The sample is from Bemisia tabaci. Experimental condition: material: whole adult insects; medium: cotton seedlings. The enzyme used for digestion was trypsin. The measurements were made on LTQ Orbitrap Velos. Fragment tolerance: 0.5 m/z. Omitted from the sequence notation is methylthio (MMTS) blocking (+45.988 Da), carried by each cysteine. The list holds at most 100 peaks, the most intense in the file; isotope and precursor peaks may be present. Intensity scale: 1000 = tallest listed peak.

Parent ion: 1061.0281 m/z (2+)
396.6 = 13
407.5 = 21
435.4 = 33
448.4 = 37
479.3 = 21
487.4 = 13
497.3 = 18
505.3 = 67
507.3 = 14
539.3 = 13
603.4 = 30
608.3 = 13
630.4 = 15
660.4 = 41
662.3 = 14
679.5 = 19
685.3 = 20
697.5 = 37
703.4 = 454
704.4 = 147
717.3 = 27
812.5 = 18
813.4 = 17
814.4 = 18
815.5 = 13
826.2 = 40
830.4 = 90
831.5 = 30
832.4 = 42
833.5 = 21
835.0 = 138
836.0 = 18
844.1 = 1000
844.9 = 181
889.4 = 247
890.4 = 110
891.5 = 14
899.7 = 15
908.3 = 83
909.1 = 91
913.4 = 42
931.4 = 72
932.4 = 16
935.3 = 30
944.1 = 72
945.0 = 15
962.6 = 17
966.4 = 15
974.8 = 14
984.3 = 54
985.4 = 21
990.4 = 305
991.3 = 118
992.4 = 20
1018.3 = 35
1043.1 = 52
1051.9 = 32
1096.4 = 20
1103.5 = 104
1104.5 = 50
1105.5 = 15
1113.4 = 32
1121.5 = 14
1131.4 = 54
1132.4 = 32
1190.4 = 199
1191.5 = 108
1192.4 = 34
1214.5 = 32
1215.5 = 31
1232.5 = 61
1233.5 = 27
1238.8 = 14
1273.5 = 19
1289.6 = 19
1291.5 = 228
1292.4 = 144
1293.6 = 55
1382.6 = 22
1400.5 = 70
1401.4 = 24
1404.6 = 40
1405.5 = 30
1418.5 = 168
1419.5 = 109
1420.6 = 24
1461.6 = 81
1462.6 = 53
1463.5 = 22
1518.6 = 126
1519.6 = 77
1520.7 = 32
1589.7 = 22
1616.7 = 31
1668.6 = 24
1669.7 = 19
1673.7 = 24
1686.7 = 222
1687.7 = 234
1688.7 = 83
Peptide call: YAAEPAGGLTSLTGEPTGPGFK
Assignment confidence: secure
Modifications: none | Monoisotopic mass: 2120.0426 Da | Precursor mass error: -0.4 ppm | Matched intensity: 69% | Backbone bonds with an ion: 15 of 21 | Protein match: Thioredoxin-like protein (tlp, A0A2H4GDD2) | Protein positions: 215-236 | Taxon: Bemisia tabaci | Neutral mass: 2120.042 Da | Order taken from the database: Y1-A3, P16-T17, P19-K22
Ion assignments: y18^2+ = 844.1, y10 = 990.4, y9 = 889.4, y18 iso1 = 1687.7, y13 = 1291.5, y18 = 1686.7, y12 = 1190.4, b15 = 1418.5, y13 iso1 = 1292.4, y18-18^2+ = 835.0, y16 = 1518.6, y10 iso1 = 991.3, y9 iso1 = 890.4, b15 iso1 = 1419.5, y12 iso1 = 1191.5, y11 = 1103.5, b9 = 830.4, y19^2+ = 908.3, y15 = 1461.6, y16 iso1 = 1519.6, b10 = 931.4, b15-18 = 1400.5, b13 = 1232.5, b12 = 1131.4, y15 iso1 = 1462.6, y11 iso1 = 1104.5, y8 = 832.4, b10-18 = 913.4, y14 = 1404.6, b11 = 1018.3, prec-18^2+ = 1051.9, b13-18 = 1214.5, b12-18 = 1113.4, b12 iso1 = 1132.4, b13-18 iso1 = 1215.5, b17 = 1616.7, y14 iso1 = 1405.5, b9 iso1 = 831.5, b13 iso1 = 1233.5, b8 = 717.3, b15-18 iso1 = 1401.4, y18-18 = 1668.6, b18 = 1673.7, y17 = 1589.7, y8 iso1 = 833.5, b10 iso1 = 932.4